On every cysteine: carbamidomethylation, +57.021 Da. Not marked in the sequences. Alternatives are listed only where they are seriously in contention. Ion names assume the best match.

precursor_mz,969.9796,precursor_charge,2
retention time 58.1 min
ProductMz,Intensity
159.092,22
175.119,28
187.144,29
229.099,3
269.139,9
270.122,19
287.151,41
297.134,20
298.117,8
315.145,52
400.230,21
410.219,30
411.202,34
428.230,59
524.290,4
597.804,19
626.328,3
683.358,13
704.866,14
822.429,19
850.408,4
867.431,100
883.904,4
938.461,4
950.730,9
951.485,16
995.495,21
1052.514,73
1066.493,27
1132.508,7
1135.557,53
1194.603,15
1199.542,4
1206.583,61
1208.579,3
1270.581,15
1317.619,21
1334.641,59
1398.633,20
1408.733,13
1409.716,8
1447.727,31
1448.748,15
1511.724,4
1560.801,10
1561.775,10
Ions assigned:
175.119	y1
400.230	y4
626.328	y6
683.358	y7
867.431	y9
938.461	y10
995.495	y11
1052.514	y12
1199.542	y13
1270.581	y14
1398.633	y15
1511.724	y16
315.145	b2
428.230	b3
850.408	y9-NH3
1135.557	y13-CH4SO
1206.583	y14-CH4SO
1334.641	y15-CH4SO
1447.727	y16-CH4SO
297.134	b2-H2O
298.117	b2-NH3
410.219	b3-H2O
411.202	b3-NH3
524.290	b4-NH3
287.151	a2
159.092	W immonium
Assignment: QWLIQAM(+15.99)GGAPSGPEAGPR
Est. probability: 99%
Elemental formula: C84H131N25O26S
Calculated mass: 1937.9418 Da
Intensity explained: 74%
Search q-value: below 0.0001

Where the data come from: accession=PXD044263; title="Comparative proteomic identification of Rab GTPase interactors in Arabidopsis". Derived from Arabidopsis thaliana. The study sought candidate interactors of post-Golgi Rab GTPases in Arabidopsis roots. GFP-tagged RAB-A5c, RAB-A2a and RAB-G3f were pulled down with anti-GFP beads from crosslinked microsomes, with untagged wild-type Col-0 plants as control, about three replicates per line. Interactor lists were ranked by comparing the proteomes. Conditions of this sample: strain: Col-0; material: roots; treatment: naphthyl acetic acid; dose: 5 µM; time: 3 days after treatment (17 days growth); medium: 0.3x Murashige and Skoog, 1% sucrose, liquid; extract: anti-GFP co-immunoprecipitation of crosslinked microsomes. Proteolytic enzyme: trypsin. Source instrument: Q Exactive.